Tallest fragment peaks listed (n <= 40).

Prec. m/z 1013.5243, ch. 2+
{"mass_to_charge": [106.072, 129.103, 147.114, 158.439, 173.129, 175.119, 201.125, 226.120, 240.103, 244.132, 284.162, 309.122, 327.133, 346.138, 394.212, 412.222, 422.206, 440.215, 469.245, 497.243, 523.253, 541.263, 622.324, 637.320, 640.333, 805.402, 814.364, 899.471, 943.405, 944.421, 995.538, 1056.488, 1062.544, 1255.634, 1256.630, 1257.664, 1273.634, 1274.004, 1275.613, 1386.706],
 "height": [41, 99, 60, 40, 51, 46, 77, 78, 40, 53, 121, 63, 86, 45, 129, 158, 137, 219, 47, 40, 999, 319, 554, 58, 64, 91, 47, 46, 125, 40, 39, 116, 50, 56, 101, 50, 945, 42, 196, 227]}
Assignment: [Gln->pyro-Glu]-QQSITVIPNSGLSEEEIAK
Confidence: highly likely
Molecular formula: C87H144N22O33
Explained intensity: 77%
Bond coverage: 9 of 18
Source protein: Iron-sulfur cluster biogenesis chaperone, mitochondrial (SSQ1, Q05931)
Protein positions: 532-550
Precursor neutral mass: 2025.034 Da
Labelled peaks: y1 +K 147.11, y7 805.40, y10 +SGL 1062.54, y12 +PN 1273.63, y12 2+ 637.32, y13 +I 1386.71, b2 +[Gln->pyro-Glu]-QQ 240.10, b3 +S 327.13, b4 +I 440.22, b5 +T 541.26, b6 +V 640.33, y1-H2O 129.10, y2-NH3 201.13, y12-H2O 1255.63, y12-NH3 1256.63, b3-H2O 309.12, b4-H2O 422.21, b5-H2O 523.25, b6-H2O 622.32, a4 412.22, int(PNSGL) 469.25

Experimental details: The sample under study is from Saccharomyces cerevisiae. The study screens AMPylated (and phosphorylated) proteins in yeast mitochondria from wild-type cells and cells lacking the SelO-family AMPylase Fmp40. Percoll-purified mitochondria from both strains were analysed label-free, alongside Trx3-myc pull-downs from both backgrounds. A role for Atp16 serine 29 modification in ATP synthase coupling was then tested with point mutants. Experimental condition: material: mitochondria; genotype: fmp40 deletion; method: Orbitrap Exploris 480, DDA positive mode. Cleavage enzyme: trypsin. The method of fragmentation was HCD.